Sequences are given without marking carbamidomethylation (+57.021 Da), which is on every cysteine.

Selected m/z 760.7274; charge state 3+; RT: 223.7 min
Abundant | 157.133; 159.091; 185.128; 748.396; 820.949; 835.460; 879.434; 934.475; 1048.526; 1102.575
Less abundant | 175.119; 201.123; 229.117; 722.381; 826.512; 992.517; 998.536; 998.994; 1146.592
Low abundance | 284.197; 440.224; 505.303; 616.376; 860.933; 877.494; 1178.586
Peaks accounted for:
175.119	y1 +R
505.303	y4 +TTK
748.396	y6 +NE
879.434	y7 +M
440.224	y7++
992.517	y8 +L
1178.586	y9 +W
860.933	y14++
934.475	y15++ +F
998.994	y16++ +E
1048.526	y17++ +V
185.128	b2 +AI
284.197	b3 +V
1102.575	b10
157.133	a2
201.123	internal VE-CO
229.117	internal VE
159.091	immonium W
Candidate: AIVEFKEGLDWLMNETTKR [0.99]
PTMs: none; Molecular formula: C102H162N26O31S; Monoisotopic mass: 2279.1620 Da; Precursor error: -0.7 ppm; Residues the ladder does not order: A1-I2, K6-D10, N14-E15, T16-K18

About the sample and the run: Species of origin: Pseudomonas putida KT2440. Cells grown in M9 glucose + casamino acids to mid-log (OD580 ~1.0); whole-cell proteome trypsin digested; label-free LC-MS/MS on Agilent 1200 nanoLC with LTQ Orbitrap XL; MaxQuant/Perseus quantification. Proteins were cut into peptides with trypsin. Instrument for these spectra: LTQ Orbitrap XL.